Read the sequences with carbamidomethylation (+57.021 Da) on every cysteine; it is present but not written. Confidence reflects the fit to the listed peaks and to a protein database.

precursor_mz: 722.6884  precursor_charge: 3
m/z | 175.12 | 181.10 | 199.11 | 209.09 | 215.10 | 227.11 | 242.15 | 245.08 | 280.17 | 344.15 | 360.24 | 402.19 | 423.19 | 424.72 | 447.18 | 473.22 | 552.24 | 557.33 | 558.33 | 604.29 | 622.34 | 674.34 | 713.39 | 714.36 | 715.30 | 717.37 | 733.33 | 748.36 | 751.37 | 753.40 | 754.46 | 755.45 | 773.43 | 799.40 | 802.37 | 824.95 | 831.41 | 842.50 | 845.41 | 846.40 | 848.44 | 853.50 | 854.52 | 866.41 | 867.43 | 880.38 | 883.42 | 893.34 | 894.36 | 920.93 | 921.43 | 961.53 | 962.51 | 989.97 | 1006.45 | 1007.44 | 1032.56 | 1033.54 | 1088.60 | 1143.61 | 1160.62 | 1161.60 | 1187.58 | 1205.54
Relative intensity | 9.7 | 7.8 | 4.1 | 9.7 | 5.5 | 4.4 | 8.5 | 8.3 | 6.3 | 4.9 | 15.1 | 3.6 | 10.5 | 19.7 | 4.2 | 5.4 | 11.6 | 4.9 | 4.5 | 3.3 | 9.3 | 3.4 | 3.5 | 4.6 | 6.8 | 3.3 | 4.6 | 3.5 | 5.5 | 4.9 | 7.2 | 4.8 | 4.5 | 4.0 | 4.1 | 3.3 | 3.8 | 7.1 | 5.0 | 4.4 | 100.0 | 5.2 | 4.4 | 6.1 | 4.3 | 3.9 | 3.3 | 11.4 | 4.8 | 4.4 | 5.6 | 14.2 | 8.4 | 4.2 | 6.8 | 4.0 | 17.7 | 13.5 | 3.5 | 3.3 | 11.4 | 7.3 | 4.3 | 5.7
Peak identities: {"y1 +R": 175.12, "y3 +GK": 360.24, "y5 +FD": 622.34, "y6 +E": 751.37, "y7 +P": 848.44, "y7 2+": 424.72, "y8 +L": 961.53, "y9 +A": 1032.56, "y10 +Q": 1160.62, "y12 2+ +CI": 717.37, "y15 2+ +DEY": 920.93, "b2 +EP": 227.11, "b7": 893.34, "b8 +I": 1006.45, "b10 +QA": 1205.54, "y7-NH3": 831.41, "y10-NH3": 1143.61, "b2-H2O": 209.09, "b4-H2O": 423.19, "b5-H2O": 552.24, "b6-H2O": 715.30, "a2": 199.11, "int(VD)": 215.10, "int(IQ)": 242.15, "int(DE)": 245.08, "int(CIQA)": 473.22, "y15 2+ isotope": 921.43}
Likeliest peptide: EPVDEYCIQALPEFDGKR
Confidence: secure, 99%
Chemical formula: C95H144N24O32S | Share of listed intensity explained: 63% | Bonds covered: 12 of 17 | Species: Homo sapiens | Measured neutral mass: 2165.043 Da | Peptide ends: one end was not made by the enzyme | Stretches of unproven order: E1-P2, D4-Y6, F14-D15, G16-K17

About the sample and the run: The biological material was derived from Homo sapiens. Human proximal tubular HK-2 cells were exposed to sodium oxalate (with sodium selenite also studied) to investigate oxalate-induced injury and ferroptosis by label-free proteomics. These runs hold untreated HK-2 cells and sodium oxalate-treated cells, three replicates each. Sample details: strain: HK-2; material: cells. Digestion enzyme: trypsin. The instrument was Q Exactive, and the fragmentation method was HCD.